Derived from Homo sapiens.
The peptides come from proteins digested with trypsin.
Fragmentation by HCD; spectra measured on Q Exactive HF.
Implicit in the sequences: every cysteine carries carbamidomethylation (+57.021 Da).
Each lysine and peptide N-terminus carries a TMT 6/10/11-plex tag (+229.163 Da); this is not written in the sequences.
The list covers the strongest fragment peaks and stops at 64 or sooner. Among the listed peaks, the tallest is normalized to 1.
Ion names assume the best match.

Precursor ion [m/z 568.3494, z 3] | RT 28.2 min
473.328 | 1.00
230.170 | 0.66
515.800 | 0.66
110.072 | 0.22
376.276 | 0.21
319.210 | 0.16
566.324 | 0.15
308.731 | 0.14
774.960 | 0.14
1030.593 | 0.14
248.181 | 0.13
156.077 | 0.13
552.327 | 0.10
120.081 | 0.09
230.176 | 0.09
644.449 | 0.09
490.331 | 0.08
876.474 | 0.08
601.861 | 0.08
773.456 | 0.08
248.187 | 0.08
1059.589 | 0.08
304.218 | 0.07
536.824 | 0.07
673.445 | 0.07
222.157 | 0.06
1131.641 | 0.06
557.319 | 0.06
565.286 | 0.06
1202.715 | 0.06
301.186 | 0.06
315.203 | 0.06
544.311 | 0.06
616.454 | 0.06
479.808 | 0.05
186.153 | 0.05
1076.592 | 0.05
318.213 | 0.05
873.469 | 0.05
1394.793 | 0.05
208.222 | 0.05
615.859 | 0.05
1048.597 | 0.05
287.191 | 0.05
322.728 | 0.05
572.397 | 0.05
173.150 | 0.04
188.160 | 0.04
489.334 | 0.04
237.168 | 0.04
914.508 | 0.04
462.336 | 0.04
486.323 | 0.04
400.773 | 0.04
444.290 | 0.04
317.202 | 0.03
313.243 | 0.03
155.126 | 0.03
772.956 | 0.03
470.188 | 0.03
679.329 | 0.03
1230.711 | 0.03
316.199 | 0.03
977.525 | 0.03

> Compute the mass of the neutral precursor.
Applying (m/z − 1.00728) × 3 yields 1702.026 Da.

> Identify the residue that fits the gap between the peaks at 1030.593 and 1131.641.
The peaks are 101.048 apart, matching threonine (T) with residue mass 101.048.

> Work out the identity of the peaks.
tag ion 230.170; y2++ 237.168; b1 287.191; b2++ 322.728; y1 376.276; y2 473.328; b6++ 515.800; b7-H2O++ 557.319; b7++ 566.324; y3 572.397; b8++ 615.859; a2 616.454; b2 644.449; y4 673.445; b6 1030.593; y8 1059.589; b7 1131.641; a8 1202.715; b8 1230.711

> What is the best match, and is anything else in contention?
GKPSSDTVPK
Probability: 0.99
Lower-ranked matches: none in contention

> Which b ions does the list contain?
b1, b2, b6, b7 and b8.

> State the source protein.
DNA topoisomerase 2-beta (TOP2B, Q02880), residues 1497 to 1506.

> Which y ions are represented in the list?
y1, y2, y3, y4 and y8.

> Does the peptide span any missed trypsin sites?
Zero missed sites.